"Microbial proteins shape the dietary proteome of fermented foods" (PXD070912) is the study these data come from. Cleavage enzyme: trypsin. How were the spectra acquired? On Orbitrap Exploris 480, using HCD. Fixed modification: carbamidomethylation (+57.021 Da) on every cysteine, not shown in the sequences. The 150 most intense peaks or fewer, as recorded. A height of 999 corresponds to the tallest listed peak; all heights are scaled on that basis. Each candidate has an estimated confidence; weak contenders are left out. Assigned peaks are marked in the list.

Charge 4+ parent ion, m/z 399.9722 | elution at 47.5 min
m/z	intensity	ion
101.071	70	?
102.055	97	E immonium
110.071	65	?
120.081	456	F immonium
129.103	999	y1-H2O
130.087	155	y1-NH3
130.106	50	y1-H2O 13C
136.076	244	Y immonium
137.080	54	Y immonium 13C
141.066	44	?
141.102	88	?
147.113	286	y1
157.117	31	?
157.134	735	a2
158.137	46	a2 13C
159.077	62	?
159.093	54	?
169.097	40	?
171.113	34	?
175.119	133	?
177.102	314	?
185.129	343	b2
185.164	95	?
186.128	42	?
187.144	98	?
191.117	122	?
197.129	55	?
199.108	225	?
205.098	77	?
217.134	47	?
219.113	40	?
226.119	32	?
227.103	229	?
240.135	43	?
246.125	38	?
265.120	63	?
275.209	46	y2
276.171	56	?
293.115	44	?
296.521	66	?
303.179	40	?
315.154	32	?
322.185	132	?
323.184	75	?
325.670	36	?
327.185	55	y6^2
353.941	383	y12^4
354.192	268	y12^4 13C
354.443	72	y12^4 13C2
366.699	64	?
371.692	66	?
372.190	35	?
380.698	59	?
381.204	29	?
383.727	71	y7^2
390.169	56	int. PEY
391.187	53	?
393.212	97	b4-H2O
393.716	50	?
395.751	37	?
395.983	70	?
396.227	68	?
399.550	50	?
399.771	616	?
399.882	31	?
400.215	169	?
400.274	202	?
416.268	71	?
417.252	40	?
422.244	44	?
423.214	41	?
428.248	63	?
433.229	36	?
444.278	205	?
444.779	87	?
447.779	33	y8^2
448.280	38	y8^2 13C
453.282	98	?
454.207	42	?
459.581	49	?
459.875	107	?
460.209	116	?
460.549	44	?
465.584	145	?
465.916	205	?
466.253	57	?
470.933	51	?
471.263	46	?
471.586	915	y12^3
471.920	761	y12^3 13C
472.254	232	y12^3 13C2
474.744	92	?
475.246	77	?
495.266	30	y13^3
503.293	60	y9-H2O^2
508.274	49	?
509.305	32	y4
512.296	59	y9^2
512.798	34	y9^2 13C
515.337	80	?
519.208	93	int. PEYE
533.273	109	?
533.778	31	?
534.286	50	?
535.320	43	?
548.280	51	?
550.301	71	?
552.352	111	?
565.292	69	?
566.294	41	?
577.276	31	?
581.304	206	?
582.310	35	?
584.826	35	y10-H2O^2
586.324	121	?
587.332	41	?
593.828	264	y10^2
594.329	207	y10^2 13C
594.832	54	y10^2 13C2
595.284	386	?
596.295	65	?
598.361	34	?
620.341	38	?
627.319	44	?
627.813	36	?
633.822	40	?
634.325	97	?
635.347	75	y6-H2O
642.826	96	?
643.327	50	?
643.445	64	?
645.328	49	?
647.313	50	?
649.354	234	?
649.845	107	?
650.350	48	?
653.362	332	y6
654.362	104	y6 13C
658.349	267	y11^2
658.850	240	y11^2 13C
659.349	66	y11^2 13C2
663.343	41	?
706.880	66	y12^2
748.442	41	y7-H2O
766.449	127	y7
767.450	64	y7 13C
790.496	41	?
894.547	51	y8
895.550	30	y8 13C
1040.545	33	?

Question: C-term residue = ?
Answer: K, lysine.

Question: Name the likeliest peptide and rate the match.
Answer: {"LAPEYEKLGSSFKK": 0.99}
Apparently also in the isolation window: NKPLVVQFQK (3+, m/z 400.91): y3 422.244, b4 453.282, y4 550.301, b5 552.352